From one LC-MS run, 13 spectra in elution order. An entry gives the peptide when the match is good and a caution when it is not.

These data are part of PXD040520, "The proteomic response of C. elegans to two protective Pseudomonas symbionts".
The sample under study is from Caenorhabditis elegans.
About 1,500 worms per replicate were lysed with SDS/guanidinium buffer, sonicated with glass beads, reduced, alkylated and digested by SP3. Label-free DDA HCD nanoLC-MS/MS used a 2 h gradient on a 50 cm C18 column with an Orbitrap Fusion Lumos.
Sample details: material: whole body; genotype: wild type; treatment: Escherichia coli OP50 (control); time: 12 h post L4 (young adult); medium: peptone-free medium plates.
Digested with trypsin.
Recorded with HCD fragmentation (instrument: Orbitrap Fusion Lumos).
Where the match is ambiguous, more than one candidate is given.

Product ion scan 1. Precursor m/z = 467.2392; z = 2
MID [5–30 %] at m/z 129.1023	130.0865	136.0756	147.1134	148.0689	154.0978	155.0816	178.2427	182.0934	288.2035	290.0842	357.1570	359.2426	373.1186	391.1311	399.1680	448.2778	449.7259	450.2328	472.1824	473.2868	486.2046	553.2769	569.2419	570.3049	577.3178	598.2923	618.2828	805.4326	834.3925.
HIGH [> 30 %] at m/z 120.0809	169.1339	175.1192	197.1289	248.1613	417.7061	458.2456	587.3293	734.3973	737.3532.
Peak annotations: no assignments
What it could be: none found

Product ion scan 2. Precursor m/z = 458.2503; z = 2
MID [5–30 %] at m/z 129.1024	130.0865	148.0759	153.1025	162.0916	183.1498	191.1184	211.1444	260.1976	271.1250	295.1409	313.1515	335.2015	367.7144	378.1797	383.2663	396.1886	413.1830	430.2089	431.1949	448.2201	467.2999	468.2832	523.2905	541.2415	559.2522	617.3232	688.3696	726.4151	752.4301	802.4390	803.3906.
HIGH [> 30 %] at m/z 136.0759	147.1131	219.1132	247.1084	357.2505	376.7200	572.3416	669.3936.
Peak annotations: 129.1024 is y1-H2O, 130.0865 is y1-NH3, 136.0759 is Imm-Y, 147.1131 is y1, 162.0916 is a1, 183.1498 is int(PL-CO), 211.1444 is int(PL), 219.1132 is a2, 247.1084 is b2, 260.1976 is y2, 295.1409 is int(PSQ-H2O), 313.1515 is int(PSQ), 335.2015 is y6++, 357.2505 is y3, 413.1830 is b4-H2O, 431.1949 is b4, 467.2999 is y4-H2O, 468.2832 is y4-NH3, 523.2905 is int(PSQPL), 541.2415 is b5-H2O, 559.2522 is b5, 572.3416 is y5, 669.3936 is y6, 726.4151 is y7
What it could be:
1) [Delta:H(2)C(2)]-YGPSQPLK: 85%
2) another sequence or form: 15%
Calculated mass: 914.4862 Da | Explained intensity: 73% | Backbone bonds with an ion: 7 of 7 | Species: Caenorhabditis elegans

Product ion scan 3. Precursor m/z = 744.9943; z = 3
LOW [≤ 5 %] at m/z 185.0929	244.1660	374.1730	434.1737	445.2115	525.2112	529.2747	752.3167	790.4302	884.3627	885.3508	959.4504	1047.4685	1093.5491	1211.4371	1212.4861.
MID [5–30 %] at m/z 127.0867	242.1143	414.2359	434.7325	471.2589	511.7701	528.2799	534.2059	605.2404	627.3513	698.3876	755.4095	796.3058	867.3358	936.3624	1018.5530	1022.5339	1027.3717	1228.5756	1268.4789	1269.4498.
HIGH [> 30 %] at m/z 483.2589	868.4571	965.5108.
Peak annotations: 185.0929 is int(P[Oxidation]A), 242.1143 is int(P[Oxidation]AG), 244.1660 is y2, 374.1730 is int(PEF), 414.2359 is y4, 434.7325 is y10++, 445.2115 is b4, 471.2589 is y5, 483.2589 is y11++, 511.7701 is y12++, 528.2799 is y6, 534.2059 is int(PEFC[Carbamidomethyl]), 605.2404 is b5, 627.3513 is y7, 698.3876 is y8, 752.3167 is b6, 755.4095 is y9, 796.3058 is int(PEFC[Carbamidomethyl]FD), 867.3358 is b7, 868.4571 is y10, 965.5108 is y11, 1022.5339 is y12, 1027.3717 is b8, 1268.4789 is b11
What it could be:
1) APEFC[Carbamidomethyl]FDC[Carbamidomethyl]P[Oxidation]AGPP[Oxidation]GAVGGP[Oxidation]GPK: 75%
2) another sequence or form: 25%

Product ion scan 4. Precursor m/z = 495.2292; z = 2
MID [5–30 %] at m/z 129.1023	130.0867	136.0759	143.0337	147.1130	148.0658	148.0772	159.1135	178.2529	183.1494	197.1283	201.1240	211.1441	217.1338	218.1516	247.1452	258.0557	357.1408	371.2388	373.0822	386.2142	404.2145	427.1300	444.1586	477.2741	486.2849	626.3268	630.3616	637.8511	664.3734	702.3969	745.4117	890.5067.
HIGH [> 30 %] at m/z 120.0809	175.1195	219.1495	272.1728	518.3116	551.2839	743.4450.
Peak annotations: 120.0809 is Imm-F, 175.1195 is y1, 258.0557 is b2, 272.1728 is y2, 371.2388 is y3, 373.0822 is b3, 518.3116 is y4
What it could be:
1) C[Pyro-carbamidomethyl]NDVFVPR: 75%
2) another sequence or form: 25%

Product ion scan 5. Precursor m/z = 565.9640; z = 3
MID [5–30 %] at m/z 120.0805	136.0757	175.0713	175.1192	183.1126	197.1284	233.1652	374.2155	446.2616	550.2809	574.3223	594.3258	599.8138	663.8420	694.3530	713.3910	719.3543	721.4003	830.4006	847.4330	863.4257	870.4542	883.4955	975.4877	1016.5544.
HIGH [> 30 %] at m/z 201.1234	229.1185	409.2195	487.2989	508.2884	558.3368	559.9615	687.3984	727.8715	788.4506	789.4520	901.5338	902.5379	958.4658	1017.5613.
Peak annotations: 136.0757 is Imm-Y, 175.1192 is y1, 374.2155 is y3, 487.2989 is y4, 550.2809 is y9++, 558.3368 is y5, 559.9615 is p-H2O+++, 599.8138 is y10++, 663.8420 is y11++, 719.3543 is y12-NH3++, 721.4003 is y6, 727.8715 is y12++, 830.4006 is b7-NH3, 847.4330 is b7, 958.4658 is b8-NH3, 975.4877 is b8
What it could be:
1) QLQQVLDQYALAQR and a sodium ion in place of a proton (+21.982 Da), position not fixed by the fragments: 90%
Species: Caenorhabditis elegans

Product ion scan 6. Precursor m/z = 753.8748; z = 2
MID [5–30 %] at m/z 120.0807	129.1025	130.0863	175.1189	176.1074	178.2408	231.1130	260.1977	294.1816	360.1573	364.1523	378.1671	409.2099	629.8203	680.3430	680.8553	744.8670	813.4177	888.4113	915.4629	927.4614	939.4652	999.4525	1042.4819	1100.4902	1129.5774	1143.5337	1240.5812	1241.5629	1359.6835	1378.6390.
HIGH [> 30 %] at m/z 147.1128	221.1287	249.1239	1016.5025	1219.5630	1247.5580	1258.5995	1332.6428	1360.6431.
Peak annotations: 120.0807 is Imm-F, 129.1025 is y1-H2O, 130.0863 is y1-NH3, 147.1128 is y1, 221.1287 is a2, 231.1130 is b2-H2O, 249.1239 is b2, 260.1977 is y2, 360.1573 is b3-H2O, 378.1671 is b3, 629.8203 is y11++, 680.3430 is y12++, 744.8670 is p-H2O++, 915.4629 is y8, 1016.5025 is y9, 1100.4902 is b10, 1219.5630 is a11, 1247.5580 is b11, 1332.6428 is a12, 1359.6835 is y12, 1360.6431 is b12
What it could be:
1) FTEITNEVSGFIK, carrying a sodium ion in place of a proton (+21.982 Da) at an undetermined site: 90%
Species: Caenorhabditis elegans

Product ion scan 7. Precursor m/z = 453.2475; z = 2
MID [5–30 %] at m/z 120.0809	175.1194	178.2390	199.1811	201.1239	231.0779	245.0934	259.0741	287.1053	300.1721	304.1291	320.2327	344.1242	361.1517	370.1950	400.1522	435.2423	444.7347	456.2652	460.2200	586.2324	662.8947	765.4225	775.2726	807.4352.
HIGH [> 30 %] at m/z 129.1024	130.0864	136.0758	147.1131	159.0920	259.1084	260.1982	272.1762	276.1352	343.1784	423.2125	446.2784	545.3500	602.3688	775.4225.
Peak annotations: 129.1024 is y1-H2O, 130.0864 is y1-NH3, 136.0758 is Imm-Y, 147.1131 is y1, 159.0920 is Imm-W, 260.1982 is y2, 272.1762 is int(WL-CO), 276.1352 is a2, 287.1053 is b2-NH3, 300.1721 is int(WL), 304.1291 is b2, 343.1784 is int(GVW), 344.1242 is b3-NH3, 361.1517 is b3, 444.7347 is p-NH3++, 446.2784 is y3, 456.2652 is int(GVWL), 460.2200 is b4, 545.3500 is y4, 602.3688 is y5, 765.4225 is y6
What it could be:
1) [Delta:H(2)C(2)]-NYGVWLK: 85%
2) another sequence or form: 15%
Calculated mass: 904.4807 Da | Explained intensity: 70% | Backbone bonds with an ion: 6 of 6 | Species: Caenorhabditis elegans

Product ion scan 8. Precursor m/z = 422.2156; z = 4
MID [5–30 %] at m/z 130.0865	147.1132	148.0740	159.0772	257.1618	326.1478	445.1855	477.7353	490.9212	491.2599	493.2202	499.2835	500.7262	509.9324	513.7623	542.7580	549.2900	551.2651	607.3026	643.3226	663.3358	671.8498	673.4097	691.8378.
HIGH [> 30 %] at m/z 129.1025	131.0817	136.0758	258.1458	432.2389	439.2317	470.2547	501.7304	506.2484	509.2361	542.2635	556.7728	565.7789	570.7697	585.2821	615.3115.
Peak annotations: 129.1025 is y1-H2O, 130.0865 is y1-NH3, 131.0817 is a2, 136.0758 is Imm-Y, 147.1132 is y1, 159.0772 is b2, 257.1618 is y2-H2O, 258.1458 is y2-NH3, 326.1478 is b5-H2O, 439.2317 is b6-H2O, 499.2835 is y4-H2O, 500.7262 is y8-NH3++, 509.2361 is y8++, 556.7728 is y9-H2O++, 565.7789 is y9++, 615.3115 is y10++, 663.3358 is y11-NH3++, 671.8498 is y11++
What it could be:
1) GTGGALVLAIYDEIQK, carrying a calcium ion in place of two protons (+37.947 Da) at an undetermined site: 40%
2) another sequence or form: 60%

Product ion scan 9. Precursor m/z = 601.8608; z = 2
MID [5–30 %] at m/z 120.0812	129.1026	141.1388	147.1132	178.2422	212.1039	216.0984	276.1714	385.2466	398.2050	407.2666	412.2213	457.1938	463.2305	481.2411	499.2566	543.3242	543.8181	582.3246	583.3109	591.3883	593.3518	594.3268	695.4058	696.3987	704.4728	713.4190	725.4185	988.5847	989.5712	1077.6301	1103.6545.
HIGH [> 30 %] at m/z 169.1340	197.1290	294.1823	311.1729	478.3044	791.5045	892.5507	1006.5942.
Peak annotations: 120.0812 is Imm-F, 129.1026 is y1-H2O, 147.1132 is y1, 169.1340 is a2, 197.1290 is b2, 216.0984 is int(NT), 276.1714 is y2-H2O, 294.1823 is y2, 311.1729 is b3, 385.2466 is int(SLIA), 407.2666 is y3, 412.2213 is b4, 478.3044 is y4, 481.2411 is b5-H2O, 499.2566 is b5, 591.3883 is y5, 593.3518 is p-NH3++, 594.3268 is b6-H2O, 704.4728 is y6, 725.4185 is b7, 791.5045 is y7, 892.5507 is y8, 988.5847 is y9-H2O, 989.5712 is y9-NH3, 1006.5942 is y9, 1077.6301 is y10
What it could be:
1) [Delta:H(2)C(2)]-VANTSLIALFK: 85%
2) another sequence or form: 15%
Calculated mass: 1201.7071 Da | Explained intensity: 85% | Backbone bonds with an ion: 10 of 10 | Species: Caenorhabditis elegans

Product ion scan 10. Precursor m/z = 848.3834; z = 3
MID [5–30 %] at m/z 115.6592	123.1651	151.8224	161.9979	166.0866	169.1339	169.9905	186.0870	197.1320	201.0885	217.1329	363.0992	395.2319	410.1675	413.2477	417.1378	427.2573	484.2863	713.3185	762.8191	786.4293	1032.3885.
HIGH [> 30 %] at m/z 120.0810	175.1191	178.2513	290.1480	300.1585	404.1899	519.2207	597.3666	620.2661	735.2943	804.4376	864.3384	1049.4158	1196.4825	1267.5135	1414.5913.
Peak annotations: 120.0810 is Imm-F, 175.1191 is y1, 186.0870 is int(GQ), 201.0885 is b2, 290.1480 is y2, 300.1585 is b3, 363.0992 is int(SC[Carbamidomethyl]D), 395.2319 is b4-H2O, 404.1899 is y3, 519.2207 is y4, 597.3666 is b6, 620.2661 is y5, 735.2943 is y6, 864.3384 is y7, 1032.3885 is y9-NH3, 1049.4158 is y9, 1196.4825 is y10, 1267.5135 is y11, 1414.5913 is y12
What it could be:
1) EAVLLAVSC[Carbamidomethyl]DAFAFGQEDTN[Deamidated]NDR: 65%
2) EAVLLAVSC[Carbamidomethyl]DAFAFGQEDTNN[Deamidated]DR: 35%
The peaks do not settle the modification site.

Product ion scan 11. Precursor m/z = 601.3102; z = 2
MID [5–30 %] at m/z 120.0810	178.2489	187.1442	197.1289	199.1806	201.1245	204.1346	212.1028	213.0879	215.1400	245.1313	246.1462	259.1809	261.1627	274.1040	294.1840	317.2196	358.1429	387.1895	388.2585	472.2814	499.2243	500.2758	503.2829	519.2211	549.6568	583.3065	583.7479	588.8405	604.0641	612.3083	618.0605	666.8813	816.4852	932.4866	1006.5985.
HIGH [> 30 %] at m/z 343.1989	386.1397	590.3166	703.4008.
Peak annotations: 201.1245 is int(LS), 204.1346 is y2, 274.1040 is int(SDA), 317.2196 is y3, 343.1989 is y7-H2O++, 358.1429 is a3, 386.1397 is b3, 387.1895 is int(LSDA), 388.2585 is y4, 499.2243 is b4, 503.2829 is y5, 590.3166 is y6, 612.3083 is b5, 703.4008 is y7, 816.4852 is y8
What it could be:
1) C[Pyro-carbamidomethyl]ELLLSDALGK: 70%
2) another sequence or form: 30%

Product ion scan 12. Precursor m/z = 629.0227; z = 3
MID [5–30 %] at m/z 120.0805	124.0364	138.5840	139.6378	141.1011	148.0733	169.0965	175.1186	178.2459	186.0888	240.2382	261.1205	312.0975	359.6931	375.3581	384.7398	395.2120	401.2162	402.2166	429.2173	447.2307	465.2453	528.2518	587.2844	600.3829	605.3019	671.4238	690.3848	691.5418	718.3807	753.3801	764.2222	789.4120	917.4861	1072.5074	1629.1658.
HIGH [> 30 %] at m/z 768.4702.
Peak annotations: 141.1011 is int(PA-CO), 169.0965 is int(PA), 175.1186 is y1, 261.1205 is b2, 384.7398 is y7++, 429.2173 is b4-H2O, 447.2307 is b4, 587.2844 is b6-H2O, 600.3829 is y5, 605.3019 is b6, 671.4238 is y6, 690.3848 is a7, 718.3807 is b7, 768.4702 is y7, 789.4120 is b8
What it could be:
1) [Delta:H(2)C(2)]-YAVSSAIAASGIPALLQAR: 80%
2) another sequence or form: 20%

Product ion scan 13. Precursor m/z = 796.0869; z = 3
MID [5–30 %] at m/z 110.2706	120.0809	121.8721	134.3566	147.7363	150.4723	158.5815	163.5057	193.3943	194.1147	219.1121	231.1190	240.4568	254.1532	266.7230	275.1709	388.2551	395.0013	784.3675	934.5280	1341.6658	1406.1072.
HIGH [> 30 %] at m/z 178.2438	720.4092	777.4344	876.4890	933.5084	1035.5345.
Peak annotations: 120.0809 is Imm-F, 219.1121 is int(AF), 275.1709 is y3, 388.2551 is y4, 720.4092 is y8, 777.4344 is y9, 876.4890 is y10, 933.5084 is y11, 1035.5345 is b10
What it could be:
1) GPLQWLDPGAFGTLGVGGGFALGAK: 90%
Calculated mass: 2385.2481 Da | Explained intensity: 48% | Backbone bonds with an ion: 7 of 24 | Species: Caenorhabditis elegans